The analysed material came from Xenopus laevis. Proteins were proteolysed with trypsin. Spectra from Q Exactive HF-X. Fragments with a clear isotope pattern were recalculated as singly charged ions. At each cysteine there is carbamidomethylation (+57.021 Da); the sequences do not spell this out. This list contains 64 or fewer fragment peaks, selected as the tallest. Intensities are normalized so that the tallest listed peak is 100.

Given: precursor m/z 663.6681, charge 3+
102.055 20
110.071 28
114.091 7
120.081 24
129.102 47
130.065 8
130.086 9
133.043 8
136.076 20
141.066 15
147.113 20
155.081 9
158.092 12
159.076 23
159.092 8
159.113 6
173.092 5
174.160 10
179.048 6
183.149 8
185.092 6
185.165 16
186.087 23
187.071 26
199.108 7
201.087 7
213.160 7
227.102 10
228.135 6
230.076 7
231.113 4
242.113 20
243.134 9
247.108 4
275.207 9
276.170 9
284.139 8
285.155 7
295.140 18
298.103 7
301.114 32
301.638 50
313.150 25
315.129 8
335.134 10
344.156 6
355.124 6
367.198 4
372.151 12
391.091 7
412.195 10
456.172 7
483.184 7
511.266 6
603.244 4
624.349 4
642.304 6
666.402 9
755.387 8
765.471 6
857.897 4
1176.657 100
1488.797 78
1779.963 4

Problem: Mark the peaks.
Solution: 102.055 -> immonium E, 120.081 -> immonium F, 129.102 -> y1-H2O, 130.086 -> y1-NH3, 147.113 -> y1, 155.081 -> internal-PG, 158.092 -> internal-NA-CO, 159.076 -> a2, 159.092 -> immonium W, 173.092 -> internal-AE-CO, 186.087 -> internal-NA, 187.071 -> b2, 199.108 -> internal-EP-CO, 201.087 -> internal-AE, 227.102 -> internal-EP, 228.135 -> internal-QV, 231.113 -> internal-VM, 242.113 -> internal-PGS, 275.207 -> y2, 276.170 -> internal-FK, 284.139 -> internal-PW, 301.114 -> b3, 313.150 -> internal-PGSA, 315.129 -> internal-ENA, 344.156 -> a4, 355.124 -> b4-NH3, 372.151 -> b4, 412.195 -> internal-PWQ, 483.184 -> b5-H2O, 511.266 -> internal-PWQV, 624.349 -> y10²⁺, 642.304 -> internal-PWQVM, 666.402 -> y5, 755.387 -> internal-PWQVML, 765.471 -> y6, 1176.657 -> y9, 1488.797 -> y13

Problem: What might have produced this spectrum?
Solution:
- GENAEPGSAPWQVMLFKK | 0.99